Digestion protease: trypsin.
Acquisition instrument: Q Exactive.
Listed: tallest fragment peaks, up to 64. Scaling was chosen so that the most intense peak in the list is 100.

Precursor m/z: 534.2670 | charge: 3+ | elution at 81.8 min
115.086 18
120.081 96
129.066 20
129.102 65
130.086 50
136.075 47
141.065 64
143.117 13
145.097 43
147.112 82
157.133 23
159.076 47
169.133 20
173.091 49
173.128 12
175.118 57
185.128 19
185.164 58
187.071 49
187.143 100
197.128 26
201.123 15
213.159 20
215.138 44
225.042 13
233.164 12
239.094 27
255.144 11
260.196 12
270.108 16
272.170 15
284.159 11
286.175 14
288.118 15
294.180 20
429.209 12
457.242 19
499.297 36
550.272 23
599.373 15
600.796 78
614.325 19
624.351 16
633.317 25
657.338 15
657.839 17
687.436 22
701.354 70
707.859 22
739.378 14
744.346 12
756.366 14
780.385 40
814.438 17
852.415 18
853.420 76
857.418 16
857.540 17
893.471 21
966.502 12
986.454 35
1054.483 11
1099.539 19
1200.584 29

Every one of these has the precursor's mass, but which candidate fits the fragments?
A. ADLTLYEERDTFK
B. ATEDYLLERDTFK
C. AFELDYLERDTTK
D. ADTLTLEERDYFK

The answer is D, ADTLTLEERDYFK. Matches (b and y ions) = 6 for A, 3 for B, 2 for C and 14 for D.

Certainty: firm, 99%
Ions assigned: Imm-F = 120.081; y1-18 = 129.102; y1-17 = 130.086; Imm-Y = 136.075; y1 = 147.112; a2 = 159.076; b2 = 187.071; b3-18 = 270.108; b3 = 288.118; y2 = 294.180; y6^2+ = 429.209; y3 = 457.242; y8^2+ = 550.272; y9^2+ = 600.796; y10^2+ = 657.338; y10^2+ M+1 = 657.839; y11^2+ = 707.859; y12-18^2+ = 756.366; y6 = 857.418; y7 = 986.454; y8 = 1099.539; y9 = 1200.584